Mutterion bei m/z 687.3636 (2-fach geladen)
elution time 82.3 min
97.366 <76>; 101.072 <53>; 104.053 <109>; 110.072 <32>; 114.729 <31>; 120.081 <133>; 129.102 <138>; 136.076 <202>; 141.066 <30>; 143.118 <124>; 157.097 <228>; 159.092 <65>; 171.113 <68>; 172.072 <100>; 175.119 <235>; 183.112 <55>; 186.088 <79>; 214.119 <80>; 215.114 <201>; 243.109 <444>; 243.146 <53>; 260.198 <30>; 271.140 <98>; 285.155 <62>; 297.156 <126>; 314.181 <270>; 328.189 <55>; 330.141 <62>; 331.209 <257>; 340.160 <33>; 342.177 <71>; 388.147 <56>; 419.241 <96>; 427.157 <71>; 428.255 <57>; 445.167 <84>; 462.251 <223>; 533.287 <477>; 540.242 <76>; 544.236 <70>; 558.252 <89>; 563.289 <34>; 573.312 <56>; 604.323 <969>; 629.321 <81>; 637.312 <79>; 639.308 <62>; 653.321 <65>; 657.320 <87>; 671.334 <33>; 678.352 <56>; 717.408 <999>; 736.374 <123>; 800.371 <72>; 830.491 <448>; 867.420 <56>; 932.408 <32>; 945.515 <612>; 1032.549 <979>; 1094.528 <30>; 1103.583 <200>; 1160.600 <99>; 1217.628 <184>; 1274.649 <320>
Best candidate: VGGGASDLLAAMGVR
Assignment confidence: 0.99
Also possible: none
Precursor error: -0.5 ppm | Matched intensity: 76% | Observed mass: 1372.713 Da | Order not fixed by the main ion series: G13-V14
Assigned peaks: y1 = 175.119 | y3 = 331.209 | y4 = 462.251 | y5 = 533.287 | y6 = 604.323 | y7 = 717.408 | y8 = 830.491 | y9 = 945.515 | y10 = 1032.549 | y11 = 1103.583 | y12 = 1160.600 | y13 = 1217.628 | y14 = 1274.649 | b2 = 157.097 | b3 = 214.119 | b4 = 271.140 | b5 = 342.177 | b7 = 544.236 | b8 = 657.320 | y3-NH3 = 314.181 | y14-NH3++ = 629.321 | b8-H2O = 639.308 | a2 = 129.102 | a4 = 243.146 | precursor-H2O++ = 678.352 | GGG internal = 172.072 | GGA internal = 186.088 | GGGA internal = 243.109 | imm(M) = 104.053

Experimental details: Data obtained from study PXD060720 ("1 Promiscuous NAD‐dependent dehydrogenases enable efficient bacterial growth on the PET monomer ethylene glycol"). The sample comes from Paracoccus denitrificans SD1. Sample details: material: cells. Peptides were generated by digestion with trypsin. Acquisition: HCD on Orbitrap Exploris 480.